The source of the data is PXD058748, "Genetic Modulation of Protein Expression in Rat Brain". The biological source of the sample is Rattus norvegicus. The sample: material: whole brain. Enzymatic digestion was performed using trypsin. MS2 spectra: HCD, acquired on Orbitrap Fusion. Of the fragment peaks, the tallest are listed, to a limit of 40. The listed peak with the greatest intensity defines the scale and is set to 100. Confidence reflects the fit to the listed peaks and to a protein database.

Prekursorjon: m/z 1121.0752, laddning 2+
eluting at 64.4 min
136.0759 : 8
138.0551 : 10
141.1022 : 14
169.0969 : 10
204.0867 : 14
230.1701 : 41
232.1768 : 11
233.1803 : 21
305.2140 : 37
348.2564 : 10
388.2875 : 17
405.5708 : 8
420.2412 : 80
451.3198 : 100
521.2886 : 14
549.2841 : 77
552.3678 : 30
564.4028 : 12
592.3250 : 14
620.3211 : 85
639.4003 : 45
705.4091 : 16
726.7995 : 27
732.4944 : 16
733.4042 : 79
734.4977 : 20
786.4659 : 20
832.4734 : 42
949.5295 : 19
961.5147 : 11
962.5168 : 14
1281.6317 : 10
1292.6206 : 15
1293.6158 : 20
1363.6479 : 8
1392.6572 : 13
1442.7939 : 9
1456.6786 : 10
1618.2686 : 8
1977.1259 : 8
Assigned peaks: 136.08 [imm(Y)] | 305.21 [cleaved tag] | 420.24 [b1] | 451.32 [y1] | 521.29 [a2] | 549.28 [b2] | 552.37 [y2] | 592.33 [a3] | 620.32 [b3] | 639.40 [y3] | 705.41 [a4] | 733.40 [b4] | 786.47 [y4] | 832.47 [b5] | 949.53 [y5] | 961.51 [b6] | 1292.62 [b9] | 1293.62 [b9 isotope] | 1392.66 [y9-NH3]
Sequence: [TMTpro]-DEALVESEDYFSTK[TMTpro]
Reliability: 0.99
Could also be: none found
Mods: a TMTpro tag on the N-terminus and a TMTpro tag on K14
Chemical formula: C87[13C]14H155N17[15N]4O35
Monoisotopic mass: 2240.1346 Da
Matched intensity: 71%
Source protein: Trafficking protein particle complex subunit 10 (Trappc10, F1MAQ4)
Location: 1098-1111
Taxon: Rattus norvegicus
Measured neutral mass: 2240.136 Da
Order taken from the database: S7-D9